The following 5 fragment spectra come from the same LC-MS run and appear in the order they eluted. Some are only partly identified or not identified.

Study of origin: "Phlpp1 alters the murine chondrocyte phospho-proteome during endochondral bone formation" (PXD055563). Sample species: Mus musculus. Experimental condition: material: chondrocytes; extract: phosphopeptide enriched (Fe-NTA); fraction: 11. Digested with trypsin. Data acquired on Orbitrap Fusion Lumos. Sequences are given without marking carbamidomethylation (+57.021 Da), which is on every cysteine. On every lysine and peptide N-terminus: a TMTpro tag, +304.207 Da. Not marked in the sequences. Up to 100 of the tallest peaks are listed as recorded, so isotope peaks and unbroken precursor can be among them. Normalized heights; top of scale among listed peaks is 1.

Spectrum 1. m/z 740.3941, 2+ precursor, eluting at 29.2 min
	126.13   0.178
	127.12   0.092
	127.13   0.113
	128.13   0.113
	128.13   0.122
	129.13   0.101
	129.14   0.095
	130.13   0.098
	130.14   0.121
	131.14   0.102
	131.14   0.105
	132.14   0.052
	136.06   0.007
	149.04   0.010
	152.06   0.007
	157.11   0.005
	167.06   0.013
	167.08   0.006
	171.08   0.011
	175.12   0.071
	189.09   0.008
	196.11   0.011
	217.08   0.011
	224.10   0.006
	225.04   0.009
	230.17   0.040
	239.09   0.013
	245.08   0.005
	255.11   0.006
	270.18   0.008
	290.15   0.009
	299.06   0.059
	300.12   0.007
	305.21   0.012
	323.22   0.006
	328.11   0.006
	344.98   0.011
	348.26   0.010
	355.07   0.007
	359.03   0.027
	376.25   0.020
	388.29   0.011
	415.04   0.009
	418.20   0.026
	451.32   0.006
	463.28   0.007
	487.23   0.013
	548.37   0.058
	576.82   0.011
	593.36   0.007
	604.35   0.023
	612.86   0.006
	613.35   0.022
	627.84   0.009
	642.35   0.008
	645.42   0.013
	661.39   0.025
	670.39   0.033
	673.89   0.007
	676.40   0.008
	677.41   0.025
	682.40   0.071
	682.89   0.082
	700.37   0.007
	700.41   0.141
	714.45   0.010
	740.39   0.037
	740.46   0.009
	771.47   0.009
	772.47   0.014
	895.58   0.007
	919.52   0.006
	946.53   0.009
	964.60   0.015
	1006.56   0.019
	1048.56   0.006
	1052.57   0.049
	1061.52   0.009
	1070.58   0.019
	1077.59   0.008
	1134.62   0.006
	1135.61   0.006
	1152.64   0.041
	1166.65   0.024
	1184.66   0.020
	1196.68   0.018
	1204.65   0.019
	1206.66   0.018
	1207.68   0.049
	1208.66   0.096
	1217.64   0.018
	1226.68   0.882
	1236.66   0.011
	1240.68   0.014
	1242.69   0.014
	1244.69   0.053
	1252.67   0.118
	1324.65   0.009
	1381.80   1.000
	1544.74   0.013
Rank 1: ASKS[Phospho]QDR (0.80); AS[Phospho]KSQDR (0.05)
Localization is not certain.
Peak labels for the first candidate: 126.13 is reporter, 128.13 is reporter, 130.14 is reporter, 128.13 is reporter, 127.13 is reporter, 131.14 is reporter, 131.14 is reporter, 129.13 is reporter, 130.13 is reporter, 129.14 is reporter, 127.12 is reporter, 175.12 is y1+, 132.14 is reporter, 1207.68 is b6-H3PO4+, 740.39 is p++, 418.20 is y3+, 604.35 is b6-H3PO4++, 376.25 is b1+, 1006.56 is y6-H3PO4+, 964.60 is b4-H3PO4+, 487.23 is y4-H3PO4+, 305.21 is whole tag, 348.26 is a1+, 290.15 is y2+, 895.58 is b3+, 463.28 is b2+, 919.52 is y5-H3PO4+, 157.11 is y1-H2O+

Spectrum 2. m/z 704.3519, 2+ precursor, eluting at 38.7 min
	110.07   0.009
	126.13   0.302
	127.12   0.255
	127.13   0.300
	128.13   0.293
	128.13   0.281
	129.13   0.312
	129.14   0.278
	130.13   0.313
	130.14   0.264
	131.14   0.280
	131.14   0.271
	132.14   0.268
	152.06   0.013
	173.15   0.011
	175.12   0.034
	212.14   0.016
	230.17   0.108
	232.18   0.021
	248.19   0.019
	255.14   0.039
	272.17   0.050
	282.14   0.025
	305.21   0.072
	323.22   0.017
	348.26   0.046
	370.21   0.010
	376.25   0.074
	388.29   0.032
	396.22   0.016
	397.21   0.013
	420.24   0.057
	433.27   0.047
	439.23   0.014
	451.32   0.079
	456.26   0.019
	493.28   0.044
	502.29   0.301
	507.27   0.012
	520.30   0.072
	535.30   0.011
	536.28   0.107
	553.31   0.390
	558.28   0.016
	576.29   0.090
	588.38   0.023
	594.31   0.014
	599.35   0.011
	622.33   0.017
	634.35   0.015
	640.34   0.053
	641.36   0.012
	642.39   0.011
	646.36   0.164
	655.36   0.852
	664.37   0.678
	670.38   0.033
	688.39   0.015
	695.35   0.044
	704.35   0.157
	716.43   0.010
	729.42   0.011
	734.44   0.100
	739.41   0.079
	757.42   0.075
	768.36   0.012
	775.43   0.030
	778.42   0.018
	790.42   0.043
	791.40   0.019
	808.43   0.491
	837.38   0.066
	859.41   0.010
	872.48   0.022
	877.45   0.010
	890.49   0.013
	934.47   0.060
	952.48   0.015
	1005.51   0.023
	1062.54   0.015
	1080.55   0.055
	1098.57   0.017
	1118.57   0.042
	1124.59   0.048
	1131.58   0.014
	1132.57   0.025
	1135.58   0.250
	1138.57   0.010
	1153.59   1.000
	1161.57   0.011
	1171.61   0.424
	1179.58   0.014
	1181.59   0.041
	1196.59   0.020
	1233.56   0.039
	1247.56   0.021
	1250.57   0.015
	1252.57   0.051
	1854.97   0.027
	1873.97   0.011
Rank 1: AGS[Phospho]PASPPSPR (0.99)
Peak labels: 655.36 is p-H3PO4++, 808.43 is y8+, 553.31 is y5+, 130.13 is reporter, 129.13 is reporter, 126.13 is reporter, 502.29 is b3-H3PO4+, 127.13 is reporter, 128.13 is reporter, 128.13 is reporter, 131.14 is reporter, 129.14 is reporter, 131.14 is reporter, 132.14 is reporter, 130.14 is reporter, 127.12 is reporter, 704.35 is p++, 536.28 is y5-NH3+, 757.42 is b6-H3PO4+, 376.25 is b1+, 305.21 is whole tag, 837.38 is b6-H2O+, 934.47 is y10-H3PO4+, 640.34 is y6+, 272.17 is y2+, 433.27 is b2+, 348.26 is a1+, 695.35 is p-H2O++, 790.42 is y8-H2O+, 255.14 is y2-NH3+, 175.12 is y1+, 670.38 is b5-H3PO4+, 282.14 is internal SPP, 456.26 is y4+, 791.40 is y8-NH3+, 622.33 is y6-H2O+, 439.23 is y4-NH3+, 768.36 is b5+, 535.30 is y5-H2O+, 599.35 is b4-H3PO4+, 877.45 is y9-H3PO4+

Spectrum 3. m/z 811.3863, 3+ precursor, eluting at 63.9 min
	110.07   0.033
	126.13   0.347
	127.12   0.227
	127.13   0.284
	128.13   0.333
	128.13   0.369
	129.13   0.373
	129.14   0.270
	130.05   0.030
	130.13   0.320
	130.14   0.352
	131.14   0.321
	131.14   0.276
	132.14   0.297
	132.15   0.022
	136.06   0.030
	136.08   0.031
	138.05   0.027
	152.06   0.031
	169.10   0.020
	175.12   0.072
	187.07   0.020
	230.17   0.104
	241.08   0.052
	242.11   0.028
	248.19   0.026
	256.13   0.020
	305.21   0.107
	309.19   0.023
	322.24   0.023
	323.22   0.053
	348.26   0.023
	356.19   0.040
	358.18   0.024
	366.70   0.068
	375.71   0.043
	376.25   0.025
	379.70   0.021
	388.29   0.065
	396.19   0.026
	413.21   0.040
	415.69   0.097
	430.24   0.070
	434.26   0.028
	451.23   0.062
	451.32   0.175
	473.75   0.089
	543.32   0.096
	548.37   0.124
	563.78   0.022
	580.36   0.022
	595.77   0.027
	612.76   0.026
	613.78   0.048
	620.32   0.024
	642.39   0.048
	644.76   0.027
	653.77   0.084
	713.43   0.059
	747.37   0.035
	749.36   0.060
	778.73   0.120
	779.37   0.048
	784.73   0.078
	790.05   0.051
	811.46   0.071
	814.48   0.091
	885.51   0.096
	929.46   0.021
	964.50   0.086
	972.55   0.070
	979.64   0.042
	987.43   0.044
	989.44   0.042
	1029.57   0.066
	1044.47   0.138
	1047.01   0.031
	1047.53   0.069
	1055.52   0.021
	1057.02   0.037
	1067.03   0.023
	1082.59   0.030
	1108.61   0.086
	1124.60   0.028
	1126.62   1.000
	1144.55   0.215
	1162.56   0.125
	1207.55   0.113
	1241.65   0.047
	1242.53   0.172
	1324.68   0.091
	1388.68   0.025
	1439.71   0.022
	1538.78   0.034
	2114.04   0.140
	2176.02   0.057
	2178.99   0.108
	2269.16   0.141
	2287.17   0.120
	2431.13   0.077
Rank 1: S[Phospho]RSDVDM[Oxidation]DPGSATAVLGPTR (0.55); SRS[Phospho]DVDM[Oxidation]DPGSATAVLGPTR (0.45)
Localization is not certain.
Peak labels for the first candidate: 1126.62 is y12+, 129.13 is reporter, 128.13 is reporter, 130.14 is reporter, 126.13 is reporter, 128.13 is reporter, 131.14 is reporter, 130.13 is reporter, 132.14 is reporter, 127.13 is reporter, 131.14 is reporter, 129.14 is reporter, 127.12 is reporter, 1242.53 is b8-CH4SO+, 1044.47 is b6+, 778.73 is p-H3PO4+++, 305.21 is whole tag, 415.69 is b4++, 543.32 is y5+, 885.51 is y9+, 814.48 is y8+, 1324.68 is y14-CH4SO+, 473.75 is b6-H3PO4++, 1108.61 is y12-H2O+, 653.77 is b8++, 175.12 is y1+, 430.24 is y4+, 972.55 is y10+, 366.70 is b4-H3PO4++, 1029.57 is y11+, 713.43 is y7+, 790.05 is p-CH4SO+++, 642.39 is y6+, 1241.65 is y13+, 356.19 is y3-NH3+, 413.21 is y4-NH3+, 1538.78 is y16-CH4SO+, 242.11 is internal PGS, 434.26 is y9-H2O++, 644.76 is b8-H2O++, 1388.68 is y14+, 358.18 is b3++, 309.19 is b3-H3PO4++, 1439.71 is y15-CH4SO+, 132.15 is reporter, 256.13 is internal GPT

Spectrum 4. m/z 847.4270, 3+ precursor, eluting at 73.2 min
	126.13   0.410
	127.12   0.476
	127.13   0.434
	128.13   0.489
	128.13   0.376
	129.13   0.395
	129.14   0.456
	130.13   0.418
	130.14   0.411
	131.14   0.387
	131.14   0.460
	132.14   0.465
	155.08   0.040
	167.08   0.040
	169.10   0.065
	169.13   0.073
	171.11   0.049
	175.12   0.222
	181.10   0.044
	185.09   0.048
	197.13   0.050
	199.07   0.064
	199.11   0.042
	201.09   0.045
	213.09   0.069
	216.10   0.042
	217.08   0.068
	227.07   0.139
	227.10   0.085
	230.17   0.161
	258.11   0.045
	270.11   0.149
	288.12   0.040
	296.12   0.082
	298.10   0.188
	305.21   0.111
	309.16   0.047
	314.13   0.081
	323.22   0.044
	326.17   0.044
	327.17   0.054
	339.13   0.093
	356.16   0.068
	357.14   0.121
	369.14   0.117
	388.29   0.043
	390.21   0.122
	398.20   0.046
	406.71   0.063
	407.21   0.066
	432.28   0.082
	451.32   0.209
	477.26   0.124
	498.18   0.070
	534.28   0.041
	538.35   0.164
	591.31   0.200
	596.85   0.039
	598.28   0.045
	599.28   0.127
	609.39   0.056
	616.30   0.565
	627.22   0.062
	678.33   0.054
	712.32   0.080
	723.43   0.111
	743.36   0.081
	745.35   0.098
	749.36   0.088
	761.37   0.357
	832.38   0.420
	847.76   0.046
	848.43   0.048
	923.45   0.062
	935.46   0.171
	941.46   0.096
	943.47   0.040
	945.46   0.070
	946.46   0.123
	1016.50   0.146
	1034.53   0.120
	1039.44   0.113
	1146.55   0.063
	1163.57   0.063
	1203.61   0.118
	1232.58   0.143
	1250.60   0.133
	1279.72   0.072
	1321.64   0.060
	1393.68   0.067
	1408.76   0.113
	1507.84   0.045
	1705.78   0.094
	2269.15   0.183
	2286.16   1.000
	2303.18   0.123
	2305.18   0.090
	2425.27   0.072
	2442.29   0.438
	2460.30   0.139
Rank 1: KGS[Phospho]SGNASEVSVACLTER (0.65); KGSS[Phospho]GNASEVSVACLTER (0.35)
Localization is not certain.
Peak labels for the first candidate: 128.13 is reporter, 127.12 is reporter, 132.14 is reporter, 131.14 is reporter, 129.14 is reporter, 127.13 is reporter, 130.13 is reporter, 130.14 is reporter, 126.13 is reporter, 129.13 is reporter, 131.14 is reporter, 128.13 is reporter, 175.12 is y1+, 935.46 is y8+, 1250.60 is y11+, 1034.53 is y9+, 1408.76 is b9-H3PO4+, 305.21 is whole tag, 1705.78 is y17-H3PO4+, 749.36 is y6+, 432.28 is b3-H3PO4++, 1279.72 is b8-H3PO4+, 1163.57 is y10+, 1146.55 is y10-NH3+, 1321.64 is y12+, 1507.84 is b10-H3PO4+, 596.85 is b7-H3PO4++

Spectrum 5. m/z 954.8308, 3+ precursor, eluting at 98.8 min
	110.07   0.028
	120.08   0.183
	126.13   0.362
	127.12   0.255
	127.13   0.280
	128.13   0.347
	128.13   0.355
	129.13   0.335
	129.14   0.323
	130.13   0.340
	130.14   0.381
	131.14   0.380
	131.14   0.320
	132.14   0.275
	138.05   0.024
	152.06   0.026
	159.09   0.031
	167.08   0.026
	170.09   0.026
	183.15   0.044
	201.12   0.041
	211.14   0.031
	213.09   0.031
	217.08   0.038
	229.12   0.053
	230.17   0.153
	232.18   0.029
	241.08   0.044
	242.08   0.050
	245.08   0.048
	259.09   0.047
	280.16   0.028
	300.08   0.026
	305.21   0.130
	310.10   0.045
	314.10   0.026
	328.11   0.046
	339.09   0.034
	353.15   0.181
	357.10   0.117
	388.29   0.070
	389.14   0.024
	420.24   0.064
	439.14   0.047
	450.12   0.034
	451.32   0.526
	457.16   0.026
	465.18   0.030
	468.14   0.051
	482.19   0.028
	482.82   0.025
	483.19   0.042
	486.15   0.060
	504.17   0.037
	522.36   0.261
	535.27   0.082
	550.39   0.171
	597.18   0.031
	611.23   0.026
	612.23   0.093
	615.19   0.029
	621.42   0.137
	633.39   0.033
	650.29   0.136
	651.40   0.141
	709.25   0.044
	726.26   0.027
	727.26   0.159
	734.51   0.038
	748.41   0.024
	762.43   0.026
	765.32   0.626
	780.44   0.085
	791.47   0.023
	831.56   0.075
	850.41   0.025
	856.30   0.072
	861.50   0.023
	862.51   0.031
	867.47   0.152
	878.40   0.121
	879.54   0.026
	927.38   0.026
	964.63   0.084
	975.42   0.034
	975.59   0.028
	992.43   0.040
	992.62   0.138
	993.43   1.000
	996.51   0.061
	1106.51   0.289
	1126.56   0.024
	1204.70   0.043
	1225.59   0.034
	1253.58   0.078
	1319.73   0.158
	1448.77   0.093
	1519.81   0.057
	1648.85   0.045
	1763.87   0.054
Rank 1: RVTFALPDDEAEDTS[Phospho]PLAVK (0.85); RVTFALPDDEAEDT[Phospho]SPLAVK (0.10)
Localization is not certain.
Peak labels for the first candidate: 451.32 is y1+, 130.14 is reporter, 131.14 is reporter, 126.13 is reporter, 128.13 is reporter, 128.13 is reporter, 130.13 is reporter, 129.13 is reporter, 129.14 is reporter, 131.14 is reporter, 127.13 is reporter, 132.14 is reporter, 127.12 is reporter, 120.08 is imm(F), 550.39 is y2+, 1319.73 is b9+, 992.62 is b6+, 621.42 is y3+, 305.21 is whole tag, 878.40 is y13-H2O++, 1448.77 is b10+, 964.63 is a6+, 831.56 is y5+, 1519.81 is b11+, 1763.87 is b13+, 328.11 is internal PDD, 1648.85 is b12+, 1204.70 is b8+, 734.51 is y4+, 862.51 is b5-NH3+, 975.59 is b6-NH3+, 457.16 is internal PDDE, 879.54 is b5+, 791.47 is b4-NH3+